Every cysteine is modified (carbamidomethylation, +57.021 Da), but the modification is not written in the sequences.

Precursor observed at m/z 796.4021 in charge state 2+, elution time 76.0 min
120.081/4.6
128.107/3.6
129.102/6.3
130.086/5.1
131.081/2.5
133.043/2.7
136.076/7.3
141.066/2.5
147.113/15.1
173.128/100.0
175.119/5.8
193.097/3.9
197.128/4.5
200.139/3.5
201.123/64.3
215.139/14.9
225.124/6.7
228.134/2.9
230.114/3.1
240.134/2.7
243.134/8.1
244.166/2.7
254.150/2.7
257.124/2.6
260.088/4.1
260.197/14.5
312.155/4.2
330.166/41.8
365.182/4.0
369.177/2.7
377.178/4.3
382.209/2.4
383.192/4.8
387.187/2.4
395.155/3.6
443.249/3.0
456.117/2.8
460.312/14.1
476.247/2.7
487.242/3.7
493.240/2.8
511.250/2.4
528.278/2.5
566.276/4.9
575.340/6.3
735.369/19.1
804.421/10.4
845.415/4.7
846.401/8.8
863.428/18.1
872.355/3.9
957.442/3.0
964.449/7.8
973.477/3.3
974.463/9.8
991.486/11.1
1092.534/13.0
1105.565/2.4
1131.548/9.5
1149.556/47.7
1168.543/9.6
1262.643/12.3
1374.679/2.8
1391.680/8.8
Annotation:
147.113  y1+ +K
260.197  y2+ +L
460.312  y4+ +SI
575.340  y5+ +D
735.369  y6+ +C
863.428  y7+ +Q
991.486  y8+ +Q
1092.534  y9+ +T
1149.556  y10+ +G
1262.643  y11+ +L
1391.680  y12+ +E
201.123  b2+ +SI
330.166  b3+ +E
443.249  b4+ +L
129.102  y1-H2O+
130.086  y1-NH3+
845.415  y7-H2O+
846.401  y7-NH3+
973.477  y8-H2O+
974.463  y8-NH3+
487.242  y8-H2O++
1131.548  y10-H2O+
566.276  y10-H2O++
312.155  b3-H2O+
173.128  a2+
215.139  internal-IE-CO
225.124  internal-IE-H2O
230.114  internal-TQ
243.134  internal-IE
257.124  internal-QQ
133.043  Imm-C(cam)
Sequences that fit:
- SIELGTQQCDSILK (prob. 99%)
PTMs: only the fixed ones
Matched intensity: 79%
Bond coverage: 11 of 13
Protein's organism: Dicentrarchus labrax
Measured neutral mass: 1590.790 Da
Residues the ladder does not order: S1-I2, S11-I12

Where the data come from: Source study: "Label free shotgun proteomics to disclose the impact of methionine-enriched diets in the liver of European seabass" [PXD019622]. The origin of the sample is Dicentrarchus labrax. The sample: material: liver; time: 85 days of feeding. Digestion protease: trypsin. What were the spectra measured on? Q Exactive.